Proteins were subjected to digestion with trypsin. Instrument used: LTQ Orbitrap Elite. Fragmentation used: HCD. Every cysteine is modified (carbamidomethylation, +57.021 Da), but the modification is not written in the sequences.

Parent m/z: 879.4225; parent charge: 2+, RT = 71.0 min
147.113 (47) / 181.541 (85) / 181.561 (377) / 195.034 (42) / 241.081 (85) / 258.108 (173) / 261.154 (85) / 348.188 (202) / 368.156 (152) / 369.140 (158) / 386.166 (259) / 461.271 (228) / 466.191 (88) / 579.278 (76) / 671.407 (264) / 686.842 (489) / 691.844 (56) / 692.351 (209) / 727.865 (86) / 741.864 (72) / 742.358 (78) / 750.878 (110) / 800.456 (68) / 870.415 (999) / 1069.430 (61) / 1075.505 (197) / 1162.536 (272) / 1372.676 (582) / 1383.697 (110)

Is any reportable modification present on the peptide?
None to report.

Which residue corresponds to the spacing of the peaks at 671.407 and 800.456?
The distance between the peaks is 129.049, which fits the residue mass of glutamate (E), 129.043.

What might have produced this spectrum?
QEQPLSCDEPILSNK
Reliability: almost certain

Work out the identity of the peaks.
y1 (147.113), b2-NH3 (241.081), b2 (258.108), y2 (261.154), y3 (348.188), b3-H2O (368.156), b3-NH3 (369.140), b3 (386.166), y4 (461.271), b4-NH3 (466.191), b5-NH3 (579.278), y6 (671.407), y12++ (686.842), y13-H2O++ (741.864), y13-NH3++ (742.358), y13++ (750.878), y7 (800.456), precursor-H2O++ (870.415), b9-H2O (1069.430), y9 (1075.505), y10 (1162.536), y12 (1372.676)

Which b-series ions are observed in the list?
b2 and b3.

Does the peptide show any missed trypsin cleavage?
None present.